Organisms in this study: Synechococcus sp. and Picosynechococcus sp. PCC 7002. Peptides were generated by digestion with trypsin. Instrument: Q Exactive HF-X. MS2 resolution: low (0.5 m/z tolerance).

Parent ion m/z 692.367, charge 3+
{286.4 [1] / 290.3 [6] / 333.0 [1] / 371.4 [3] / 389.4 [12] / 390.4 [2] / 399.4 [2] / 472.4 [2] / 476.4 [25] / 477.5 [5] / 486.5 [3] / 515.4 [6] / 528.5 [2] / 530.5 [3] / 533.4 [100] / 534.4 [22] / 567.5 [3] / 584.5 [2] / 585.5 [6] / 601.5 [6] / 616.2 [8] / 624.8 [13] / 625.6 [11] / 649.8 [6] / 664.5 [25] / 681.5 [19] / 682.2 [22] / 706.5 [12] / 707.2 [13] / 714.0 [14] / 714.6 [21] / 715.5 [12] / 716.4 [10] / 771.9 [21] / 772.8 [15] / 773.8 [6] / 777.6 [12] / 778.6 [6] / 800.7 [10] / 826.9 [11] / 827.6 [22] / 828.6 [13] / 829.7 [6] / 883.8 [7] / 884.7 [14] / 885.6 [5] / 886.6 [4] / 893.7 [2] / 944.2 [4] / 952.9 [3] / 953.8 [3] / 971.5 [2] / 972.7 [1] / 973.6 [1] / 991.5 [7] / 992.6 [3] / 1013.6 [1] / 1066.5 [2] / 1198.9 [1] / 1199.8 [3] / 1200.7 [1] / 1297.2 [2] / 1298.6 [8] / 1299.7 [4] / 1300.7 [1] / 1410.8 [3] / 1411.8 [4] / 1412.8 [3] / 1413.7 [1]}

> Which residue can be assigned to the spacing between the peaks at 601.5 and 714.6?
The match is leucine or isoleucine (L/I): gap 113.1, residue mass 113.1.

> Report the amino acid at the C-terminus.
R, arginine.

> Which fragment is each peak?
[(290.3, "y2 +DR"), (389.4, "y3 +V"), (476.4, "y4 +S"), (533.4, "y5 +G"), (664.5, "y6 +M"), (777.6, "y7 +I"), (991.5, "y9 +DV"), (624.8, "y12^2+ +GSI"), (681.5, "y13^2+ +L"), (399.4, "b4"), (530.5, "b5 +M"), (601.5, "b6 +A"), (714.6, "b7 +I"), (827.6, "b8 +L"), (884.7, "b9 +G"), (486.5, "b10^2+ +S"), (1199.8, "b12 +ID"), (1411.8, "b14 +VI"), (706.5, "b14^2+"), (771.9, "b15^2+ +M"), (800.7, "b16^2+ +G"), (893.7, "b18^2+ +SV"), (515.4, "y5-18"), (944.2, "y18-18^2+"), (390.4, "y3 iso1"), (534.4, "y5 iso1"), (715.5, "b7 iso1"), (778.6, "y7 iso1"), (828.6, "b8 iso1"), (885.6, "b9 iso1"), (992.6, "y9 iso1"), (1200.7, "b12 iso1"), (1412.8, "b14 iso1")]

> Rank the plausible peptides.
1) VADIMAILGSIDVIMGSVDR: almost certain